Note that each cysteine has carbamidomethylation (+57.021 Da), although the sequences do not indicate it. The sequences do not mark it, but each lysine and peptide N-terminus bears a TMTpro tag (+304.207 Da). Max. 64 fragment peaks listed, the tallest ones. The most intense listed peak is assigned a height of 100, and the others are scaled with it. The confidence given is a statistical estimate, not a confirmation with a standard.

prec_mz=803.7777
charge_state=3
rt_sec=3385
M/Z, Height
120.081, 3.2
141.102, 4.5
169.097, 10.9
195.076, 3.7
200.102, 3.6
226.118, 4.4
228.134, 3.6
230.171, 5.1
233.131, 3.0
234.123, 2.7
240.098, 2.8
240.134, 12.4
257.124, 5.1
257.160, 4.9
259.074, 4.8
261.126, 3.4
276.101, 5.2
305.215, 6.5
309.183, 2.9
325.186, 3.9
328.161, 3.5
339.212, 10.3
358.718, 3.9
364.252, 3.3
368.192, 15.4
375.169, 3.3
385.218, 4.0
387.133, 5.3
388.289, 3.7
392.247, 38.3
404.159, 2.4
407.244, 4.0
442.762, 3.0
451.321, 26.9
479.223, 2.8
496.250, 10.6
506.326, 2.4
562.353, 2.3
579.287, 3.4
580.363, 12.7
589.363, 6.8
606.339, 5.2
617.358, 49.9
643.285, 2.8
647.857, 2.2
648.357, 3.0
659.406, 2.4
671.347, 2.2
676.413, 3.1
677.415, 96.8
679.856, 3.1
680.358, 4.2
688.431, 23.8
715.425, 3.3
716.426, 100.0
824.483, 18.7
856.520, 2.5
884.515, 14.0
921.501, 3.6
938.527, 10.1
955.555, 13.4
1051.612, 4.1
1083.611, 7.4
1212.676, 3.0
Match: SPQVPAAQQM[Oxidation]LNFPEK
Certainty: secure, 99%
Lower-ranked matches: -
Modifications: oxidation on M10; Calculated mass: 2408.3019 Da; Precursor mass error: +3.9 ppm; Explained intensity: 86%; Backbone bonds with an ion: 12 of 15; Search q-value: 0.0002; Protein match: SWI/SNF complex subunit SMARCC1 (SMARCC1, Q92922); Residues: 573-588; Organism: Homo sapiens; Residues the ladder does not order: P2-Q3, P5-A6, Q9-M10
Marked peaks: 451.321 is y1+, 580.363 is y2+, 677.415 is y3+, 339.212 is y3++, 824.483 is y4+, 938.527 is y5+, 1051.612 is y6+, 392.247 is b1+, 617.358 is b3+, 716.426 is b4+, 884.515 is b6+, 955.555 is b7+, 1083.611 is b8+, 562.353 is y2-H2O+, 659.406 is y3-H2O+, 921.501 is y5-NH3+, 364.252 is a1+, 589.363 is a3+, 688.431 is a4+, 856.520 is a6+, 141.102 is int(PA-CO), 169.097 is int(PA), 200.102 is int(AQ), 226.118 is int(PQ), 228.134 is int(QV), 233.131 is int(M[Oxidation]L-CO), 240.134 is int(PAA), 257.124 is int(QQ), 261.126 is int(M[Oxidation]L), 276.101 is int(QM[Oxidation]), 325.186 is int(PQV), 328.161 is int(AQQ), 368.192 is int(PAAQ), 375.169 is int(M[Oxidation]LN), 404.159 is int(QQM[Oxidation]), 496.250 is int(PAAQQ), 643.285 is int(PAAQQM[Oxidation]), 120.081 is imm F, 305.215 is cleaved tag

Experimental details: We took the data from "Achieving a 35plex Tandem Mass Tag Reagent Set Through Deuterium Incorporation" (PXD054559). Origin (species): Homo sapiens. Recorded for this sample: material: cells. Digestion was done with trypsin. How were the ions fragmented? By HCD.